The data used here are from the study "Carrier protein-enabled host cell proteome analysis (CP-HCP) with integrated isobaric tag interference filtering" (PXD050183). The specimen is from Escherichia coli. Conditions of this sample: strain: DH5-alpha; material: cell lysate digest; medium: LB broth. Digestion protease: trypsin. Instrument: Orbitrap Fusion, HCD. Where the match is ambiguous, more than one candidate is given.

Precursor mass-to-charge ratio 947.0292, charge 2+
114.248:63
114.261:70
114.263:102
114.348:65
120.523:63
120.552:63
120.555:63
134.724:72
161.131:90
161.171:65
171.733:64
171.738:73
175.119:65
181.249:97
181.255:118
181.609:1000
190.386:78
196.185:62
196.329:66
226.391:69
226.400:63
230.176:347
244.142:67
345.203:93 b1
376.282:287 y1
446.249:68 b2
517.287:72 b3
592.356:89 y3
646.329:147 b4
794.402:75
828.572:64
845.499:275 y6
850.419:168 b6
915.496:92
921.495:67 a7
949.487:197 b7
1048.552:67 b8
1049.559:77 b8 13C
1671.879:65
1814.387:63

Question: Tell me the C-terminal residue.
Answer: Lysine [K].

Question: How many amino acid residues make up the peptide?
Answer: 14 residues.

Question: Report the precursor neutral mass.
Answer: M = (m/z − 1.00728) × 2 = 1892.044 Da.

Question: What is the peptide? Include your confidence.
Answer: (tmt)-DTAEFGVVPGVTDK(tmt) 0.99

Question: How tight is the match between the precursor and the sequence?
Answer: With a calculated m/z of 947.0221, the error comes to +7.5 ppm.

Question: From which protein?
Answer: Anaerobic ribonucleoside-triphosphate reductase (nrdD, P28903), residues 557 to 570.